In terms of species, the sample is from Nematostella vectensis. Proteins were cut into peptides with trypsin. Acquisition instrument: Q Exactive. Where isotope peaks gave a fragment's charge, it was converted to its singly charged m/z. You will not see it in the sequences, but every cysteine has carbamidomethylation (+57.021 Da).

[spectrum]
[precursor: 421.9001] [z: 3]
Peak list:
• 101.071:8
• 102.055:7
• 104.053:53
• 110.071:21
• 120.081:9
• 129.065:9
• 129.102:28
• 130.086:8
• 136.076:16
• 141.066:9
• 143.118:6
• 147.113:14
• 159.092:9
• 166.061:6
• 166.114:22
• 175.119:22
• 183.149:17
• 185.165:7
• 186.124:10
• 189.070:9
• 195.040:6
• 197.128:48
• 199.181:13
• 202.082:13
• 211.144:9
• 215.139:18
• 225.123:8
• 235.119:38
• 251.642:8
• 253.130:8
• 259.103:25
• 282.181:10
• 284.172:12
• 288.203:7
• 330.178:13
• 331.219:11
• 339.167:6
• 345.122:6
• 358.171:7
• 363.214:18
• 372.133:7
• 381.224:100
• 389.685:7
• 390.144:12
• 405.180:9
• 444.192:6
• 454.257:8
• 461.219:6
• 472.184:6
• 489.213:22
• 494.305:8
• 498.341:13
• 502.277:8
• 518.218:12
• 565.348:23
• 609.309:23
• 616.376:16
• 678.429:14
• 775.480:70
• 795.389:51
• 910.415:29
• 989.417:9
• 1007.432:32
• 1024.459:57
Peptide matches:
#1 MGSNVPLAIPHK, near certain, 99%
Mods: none
Calculated monoisotopic mass: 1262.6805 Da
Precursor mass error: -1.6 ppm
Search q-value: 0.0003
Source protein: Steroid 21-hydroxylase (NEMVEDRAFT_v1g164939, A7S0I4)
Location: 336-347
Organism: Nematostella vectensis
Neutral mass: 1262.678 Da
Marked peaks: 147.113 (y1), 284.172 (y2), 381.224 (y3), 494.305 (y4), 565.348 (y5), 678.429 (y6), 775.480 (y7), 189.070 (b2), 390.144 (b4), 489.213 (b5), 129.102 (y1-H2O), 130.086 (y1-NH3), 363.214 (y3-H2O), 372.133 (b4-H2O), 472.184 (b5-NH3), 461.219 (a5), 259.103 (internal GSN), 282.181 (internal PLA), 358.171 (internal GSNV), 104.053 (imm(M)), 110.071 (imm(H))